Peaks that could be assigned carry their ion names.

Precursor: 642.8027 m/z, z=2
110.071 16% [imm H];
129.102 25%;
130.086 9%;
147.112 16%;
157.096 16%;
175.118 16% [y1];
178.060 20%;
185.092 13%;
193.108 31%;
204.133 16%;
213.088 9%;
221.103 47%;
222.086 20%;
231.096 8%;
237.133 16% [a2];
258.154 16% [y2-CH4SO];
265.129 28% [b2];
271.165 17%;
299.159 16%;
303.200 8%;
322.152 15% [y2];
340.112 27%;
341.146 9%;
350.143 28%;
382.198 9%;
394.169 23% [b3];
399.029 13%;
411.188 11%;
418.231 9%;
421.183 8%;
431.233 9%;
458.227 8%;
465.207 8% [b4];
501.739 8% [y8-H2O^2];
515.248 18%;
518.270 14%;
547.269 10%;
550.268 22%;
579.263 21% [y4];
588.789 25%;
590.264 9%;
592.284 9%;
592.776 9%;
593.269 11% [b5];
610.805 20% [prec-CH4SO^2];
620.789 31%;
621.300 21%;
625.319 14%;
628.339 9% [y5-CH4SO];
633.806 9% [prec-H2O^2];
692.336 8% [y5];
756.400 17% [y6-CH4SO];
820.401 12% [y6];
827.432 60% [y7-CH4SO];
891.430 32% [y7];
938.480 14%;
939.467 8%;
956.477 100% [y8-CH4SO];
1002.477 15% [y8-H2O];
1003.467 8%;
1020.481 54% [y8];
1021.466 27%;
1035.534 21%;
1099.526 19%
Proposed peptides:
1. (+26)-THEAQIQEM(ox)R, probability 0.75
Measured neutral mass: 1283.591 Da

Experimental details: Taxon: Mus musculus. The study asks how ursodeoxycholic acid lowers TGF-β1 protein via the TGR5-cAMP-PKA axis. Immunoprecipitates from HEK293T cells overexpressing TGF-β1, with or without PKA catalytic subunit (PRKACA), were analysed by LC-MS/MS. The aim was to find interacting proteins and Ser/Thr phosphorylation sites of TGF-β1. Protease used: trypsin. The instrument was Orbitrap Fusion Lumos, and the fragmentation method was HCD.